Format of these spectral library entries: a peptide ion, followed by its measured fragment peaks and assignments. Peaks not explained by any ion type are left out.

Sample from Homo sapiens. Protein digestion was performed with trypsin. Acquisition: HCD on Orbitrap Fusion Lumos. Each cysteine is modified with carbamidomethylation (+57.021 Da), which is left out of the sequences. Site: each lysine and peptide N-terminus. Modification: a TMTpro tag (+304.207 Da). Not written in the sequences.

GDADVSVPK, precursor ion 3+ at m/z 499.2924
159.113	16	internal VS-CO
169.097	44	internal VS-H2O
187.107	39	internal VS
274.690	454	y2++
305.214	56	whole tag
362.236	15	b1+
451.320	299	y1+
477.263	133	b2+
548.301	181	b3+
548.373	999	y2+
645.316	22	b4-H2O+
647.442	12	y3+
663.327	883	b4+
762.396	130	b5+
821.433	22	a6+
831.417	590	b6-H2O+
849.427	193	b6+
930.486	20	b7-H2O+
948.499	13	b7+
Reliability: very strong, 99%

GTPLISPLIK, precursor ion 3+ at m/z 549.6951
157.097	71	internal SP-CO
183.113	25	internal IS-H2O
183.149	350	internal PL-CO
185.092	64	internal SP
201.123	37	internal IS
211.144	223	internal PL
298.176	104	internal ISP
305.215	53	whole tag
324.228	26	internal PLI
362.236	63	b1+
387.774	117	y4++
411.260	34	internal PLIS
435.289	45	a2+
445.274	109	b2-H2O+
451.321	889	y1+
463.284	537	b2+
564.404	770	y2+
645.426	193	a4+
673.421	999	b4+
677.488	248	y3+
758.510	65	a5+
774.541	319	y4+
786.504	227	b5+
845.541	24	a6+
855.526	148	b6-H2O+
861.573	112	y5+
873.536	175	b6+
Reliability: very strong, 99%

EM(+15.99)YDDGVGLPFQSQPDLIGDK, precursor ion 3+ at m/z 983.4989
213.087	217	internal PD
217.133	215	internal PF-CO
245.128	208	internal PF
326.171	236	internal PDL
373.187	418	internal PFQ
434.257	95	b1+
451.320	344	y1+
460.219	121	internal PFQS
531.312	112	y7++
566.347	146	y2+
581.293	102	b2+
588.278	167	internal PFQSQ
623.369	936	y3+
736.453	334	y4+
744.356	84	b3+
849.536	175	y5+
859.383	94	b4+
910.411	90	b5-CH4SO+
964.563	73	y6+
974.409	174	b5+
1031.431	262	b6+
1061.615	999	y7+
1066.500	104	b7-CH4SO+
1102.503	83	a7+
1123.522	211	b8-CH4SO+
1130.499	247	b7+
1187.520	562	b8+
1236.606	269	b9-CH4SO+
1272.609	148	a9+
1276.706	129	y9+
1300.604	708	b9+
Reliability: very strong, 99%

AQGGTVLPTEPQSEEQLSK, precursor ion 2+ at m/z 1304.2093
305.214	105	whole tag
376.252	213	b1+
451.320	222	y1+
504.311	178	b2+
538.352	319	y2+
561.331	99	b3+
618.352	137	b4+
651.437	179	y3+
691.407	58	a5+
719.401	369	b5+
762.468	57	y4-NH3+
779.495	141	y4+
790.475	123	a6+
800.460	158	b6-H2O+
818.470	806	b6+
903.560	99	a7+
908.537	105	y5+
931.553	999	b7+
1037.578	56	y6+
1124.609	89	y7+
1129.653	63	b9+
1258.696	210	b10+
1295.708	99	parent-NH3++
1332.702	64	y9-NH3+
1349.723	422	y9+
1350.726	518	y9+ isotope
1478.766	65	y10+
1479.767	79	y10+ isotope
1659.853	129	y12-NH3+
1676.864	381	y12+
1677.868	626	y12+ isotope
1789.948	73	y13+
1790.952	112	y13+ isotope
Reliability: very strong, 99%

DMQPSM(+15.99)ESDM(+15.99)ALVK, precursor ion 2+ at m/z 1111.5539
305.214	136	whole tag
420.242	430	b1+
451.321	778	y1+
550.389	350	y2+
551.282	287	b2+
651.347	175	a3+
663.474	194	y3+
679.341	999	b3+
734.510	162	y4+
817.547	144	y5-CH4SO+
863.425	106	b5+
881.545	78	y5+
1019.605	85	y7-CH4SO+
1075.507	78	b7-CH4SO+
1079.551	888	parent-CH4SO++
1139.503	74	b7+
1277.563	153	b9-CH4SO+
1341.562	106	b9+
1479.768	341	y11-CH4SO+
1495.638	82	b11-CH4SO+
1543.767	83	y11+
1608.718	106	b12-CH4SO+
1707.789	137	b13-CH4SO+
Reliability: very strong, 99%